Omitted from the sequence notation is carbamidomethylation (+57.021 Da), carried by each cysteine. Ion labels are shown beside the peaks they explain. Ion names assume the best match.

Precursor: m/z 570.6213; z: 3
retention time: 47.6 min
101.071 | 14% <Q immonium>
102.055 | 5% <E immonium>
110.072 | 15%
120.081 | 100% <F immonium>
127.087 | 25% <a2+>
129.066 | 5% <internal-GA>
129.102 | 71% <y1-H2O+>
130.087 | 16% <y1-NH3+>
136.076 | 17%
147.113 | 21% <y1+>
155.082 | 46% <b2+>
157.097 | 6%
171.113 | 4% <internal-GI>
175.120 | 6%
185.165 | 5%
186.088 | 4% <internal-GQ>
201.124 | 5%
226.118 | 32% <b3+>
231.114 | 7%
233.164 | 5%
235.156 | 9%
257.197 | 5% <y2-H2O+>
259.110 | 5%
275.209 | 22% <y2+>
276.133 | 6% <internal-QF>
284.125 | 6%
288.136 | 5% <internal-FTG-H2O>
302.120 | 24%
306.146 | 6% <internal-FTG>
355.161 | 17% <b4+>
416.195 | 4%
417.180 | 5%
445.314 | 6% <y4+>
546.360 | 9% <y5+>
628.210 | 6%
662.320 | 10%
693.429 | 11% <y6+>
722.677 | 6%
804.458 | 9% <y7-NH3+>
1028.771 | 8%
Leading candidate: [+26.0157]-AGAESDGQFQFTGIKK (0.90)
Modified residues: an acetaldehyde adduct on the N-terminus
Monoisotopic mass: 1708.8420 Da
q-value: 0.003
From protein: ATP synthase F(0) complex subunit k, mitochondrial (Atp5mk, Q78IK2)
Protein positions: 2-17
Organism: Mus musculus
Neutral mass: 1708.842 Da
Order taken from the database: A1-G2, S5-Q10, G13-I14

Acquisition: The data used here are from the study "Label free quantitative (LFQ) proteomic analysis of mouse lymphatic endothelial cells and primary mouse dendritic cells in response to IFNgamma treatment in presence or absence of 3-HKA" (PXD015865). Species sampled: Mus musculus. Label-free proteomics of mouse lymphatic endothelial cells and primary dendritic cells treated with IFN-gamma with or without the biogenic amine 3-HKA. Lysates were fractionated by 1D gel into bands and analysed in triplicate to find pathways that 3-HKA changes. The protease used was trypsin. Spectra were acquired on Q Exactive.